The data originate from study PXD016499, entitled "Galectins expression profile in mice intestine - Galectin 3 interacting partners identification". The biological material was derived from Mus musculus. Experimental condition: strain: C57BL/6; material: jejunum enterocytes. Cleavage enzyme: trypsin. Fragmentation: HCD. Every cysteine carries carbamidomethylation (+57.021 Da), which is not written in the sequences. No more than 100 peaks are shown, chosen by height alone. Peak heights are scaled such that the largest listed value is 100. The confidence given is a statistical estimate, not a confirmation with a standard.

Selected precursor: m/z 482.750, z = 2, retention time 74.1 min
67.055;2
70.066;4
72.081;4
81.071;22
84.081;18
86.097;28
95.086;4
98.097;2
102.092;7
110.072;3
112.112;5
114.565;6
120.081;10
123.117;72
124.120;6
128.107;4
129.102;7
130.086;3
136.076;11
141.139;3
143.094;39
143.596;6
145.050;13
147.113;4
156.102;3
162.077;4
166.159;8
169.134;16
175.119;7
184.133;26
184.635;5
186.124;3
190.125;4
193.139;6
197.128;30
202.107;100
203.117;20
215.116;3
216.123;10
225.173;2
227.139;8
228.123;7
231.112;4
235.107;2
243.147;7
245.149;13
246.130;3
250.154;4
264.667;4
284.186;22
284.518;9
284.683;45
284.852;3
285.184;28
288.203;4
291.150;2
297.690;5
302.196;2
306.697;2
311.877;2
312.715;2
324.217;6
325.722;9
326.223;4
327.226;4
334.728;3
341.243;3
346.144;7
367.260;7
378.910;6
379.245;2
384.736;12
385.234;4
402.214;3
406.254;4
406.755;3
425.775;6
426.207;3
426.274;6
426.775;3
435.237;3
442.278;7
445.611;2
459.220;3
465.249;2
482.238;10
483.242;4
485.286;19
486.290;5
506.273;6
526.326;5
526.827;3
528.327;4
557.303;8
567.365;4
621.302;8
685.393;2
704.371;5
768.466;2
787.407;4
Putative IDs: none found
Neutral mass: 963.485 Da